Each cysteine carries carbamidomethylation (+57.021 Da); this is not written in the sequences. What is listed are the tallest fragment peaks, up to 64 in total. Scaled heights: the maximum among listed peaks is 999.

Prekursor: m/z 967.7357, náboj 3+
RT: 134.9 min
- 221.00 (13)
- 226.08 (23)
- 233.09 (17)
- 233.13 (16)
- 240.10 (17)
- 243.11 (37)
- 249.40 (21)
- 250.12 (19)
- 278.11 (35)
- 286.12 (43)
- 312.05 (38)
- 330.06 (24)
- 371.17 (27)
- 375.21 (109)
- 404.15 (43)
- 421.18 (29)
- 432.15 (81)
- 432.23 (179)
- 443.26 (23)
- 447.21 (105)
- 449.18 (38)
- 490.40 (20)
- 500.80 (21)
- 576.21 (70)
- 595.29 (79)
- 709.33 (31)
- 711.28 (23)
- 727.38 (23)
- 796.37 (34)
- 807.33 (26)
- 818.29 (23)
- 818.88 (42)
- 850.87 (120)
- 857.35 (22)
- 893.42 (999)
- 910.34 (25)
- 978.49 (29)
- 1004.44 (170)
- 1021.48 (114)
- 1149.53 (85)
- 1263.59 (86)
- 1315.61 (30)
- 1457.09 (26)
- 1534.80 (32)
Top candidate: GGGNYGSGNYNDFGNYNQQPSNYGPMK with an M+1 precursor
Conf.: less likely, 25%
Next best: GGGNYGSGNYN(+0.98)DFGNYNQQPSNYGPMK (less likely, 20%); GGGNYGSGNYNDFGN(+0.98)YNQQPSNYGPMK (less likely, 20%); GGGNYGSGN(+0.98)YNDFGNYNQQPSNYGPMK (less likely, 20%)
Peaks accounted for (top candidate):
m/z 243.11: int NQ
m/z 250.12: int NY-CO
m/z 278.11: int NY
m/z 286.12: b_4
m/z 371.17: int NQQ
m/z 375.21: y_3
m/z 421.18: a_5
m/z 432.15: b_5-NH3
m/z 432.23: y_4
m/z 447.21: y_8(2+)
m/z 449.18: b_5
m/z 576.21: b_7-NH3
m/z 595.29: y_5
m/z 709.33: y_6
m/z 796.37: y_7
m/z 893.42: y_8
m/z 910.34: b_10-NH3
m/z 1004.44: y_9-NH3
m/z 1021.48: y_9
m/z 1149.53: y_10
m/z 1263.59: y_11

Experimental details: The biological material was derived from Homo sapiens. Sample conditions: material: cell lysate tryptic digest; method: 1D RP UHPLC-MS/MS, 360 min gradient. For these spectra the fragmentation method was HCD.